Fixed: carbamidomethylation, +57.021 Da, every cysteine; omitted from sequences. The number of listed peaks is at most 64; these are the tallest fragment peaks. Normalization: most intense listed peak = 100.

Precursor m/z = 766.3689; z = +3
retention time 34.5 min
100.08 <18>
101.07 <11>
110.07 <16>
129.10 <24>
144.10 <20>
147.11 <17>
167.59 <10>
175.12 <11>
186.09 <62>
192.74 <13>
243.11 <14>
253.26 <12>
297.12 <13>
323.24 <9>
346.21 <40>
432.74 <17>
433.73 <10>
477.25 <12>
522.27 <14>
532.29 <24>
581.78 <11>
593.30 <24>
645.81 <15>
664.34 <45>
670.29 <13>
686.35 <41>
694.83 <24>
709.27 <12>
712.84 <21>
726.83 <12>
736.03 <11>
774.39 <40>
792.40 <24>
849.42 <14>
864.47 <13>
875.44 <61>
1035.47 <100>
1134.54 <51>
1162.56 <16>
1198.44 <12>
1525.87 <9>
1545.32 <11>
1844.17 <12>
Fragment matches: 101.07 imm(Q), 110.07 imm(H), 129.10 y1-H2O, 147.11 y1, 186.09 QG internal, 243.11 GQG internal, 346.21 y3, 522.27 b5, 532.29 y4, 581.78 b12++, 593.30 b6, 664.34 b7, 774.39 y7, 792.40 b8, 849.42 b9, 875.44 y8, 1035.47 y9, 1134.54 y10, 1162.56 b12
Hits:
- IEHAAAAQGQGQVCTGNAWAQK via the M+1 peak	90%
Chemical formula: C96H150N32O32S; Intensity explained: 63%; Bonds covered: 12 of 21; Protein: Inactive tyrosine-protein kinase PRAG1 (PRAG1, Q86YV5); Residues: 433-454; Residues whose order the peaks leave open: I1-A5, Q10-Q12, G16-A18, A20-Q21

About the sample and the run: Material from Homo sapiens was analysed. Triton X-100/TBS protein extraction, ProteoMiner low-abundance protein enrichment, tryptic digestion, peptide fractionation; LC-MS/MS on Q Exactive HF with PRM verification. Experimental condition: material: kidney tissue; method: LC-MS/MS, Q Exactive HF. Digestion was done with trypsin. The fragmentation method was HCD.